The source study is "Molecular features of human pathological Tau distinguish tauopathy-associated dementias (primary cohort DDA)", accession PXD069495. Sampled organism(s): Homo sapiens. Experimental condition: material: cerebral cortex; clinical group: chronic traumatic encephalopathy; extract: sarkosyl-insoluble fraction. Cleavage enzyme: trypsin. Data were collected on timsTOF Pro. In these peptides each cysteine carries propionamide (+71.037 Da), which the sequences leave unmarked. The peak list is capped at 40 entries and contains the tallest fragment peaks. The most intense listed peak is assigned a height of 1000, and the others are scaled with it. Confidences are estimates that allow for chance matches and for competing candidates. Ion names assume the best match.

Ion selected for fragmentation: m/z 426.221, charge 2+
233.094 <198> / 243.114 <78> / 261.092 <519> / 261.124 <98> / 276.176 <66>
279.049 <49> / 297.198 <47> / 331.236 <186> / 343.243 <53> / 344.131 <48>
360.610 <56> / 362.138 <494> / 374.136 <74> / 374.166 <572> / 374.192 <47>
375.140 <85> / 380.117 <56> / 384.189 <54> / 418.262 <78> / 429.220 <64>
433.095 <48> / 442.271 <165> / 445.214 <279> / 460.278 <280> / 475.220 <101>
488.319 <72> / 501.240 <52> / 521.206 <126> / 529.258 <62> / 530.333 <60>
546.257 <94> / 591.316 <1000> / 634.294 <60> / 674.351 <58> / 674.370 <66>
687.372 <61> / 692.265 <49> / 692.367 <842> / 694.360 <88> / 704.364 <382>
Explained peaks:
- y3, 331.236
- y4, 460.278
- y6, 704.364
- b4, 521.206
- b5, 634.294
- y4-H2O, 442.271
First choice: FM(ox)PELKA (confidence 55%); or FMP(ox)ELKA (confidence 40%)
From protein: Cyclin-dependent kinase-like 3 (CDKL3, Q8IVW4); Protein positions: 295-301; Protein's organism: Homo sapiens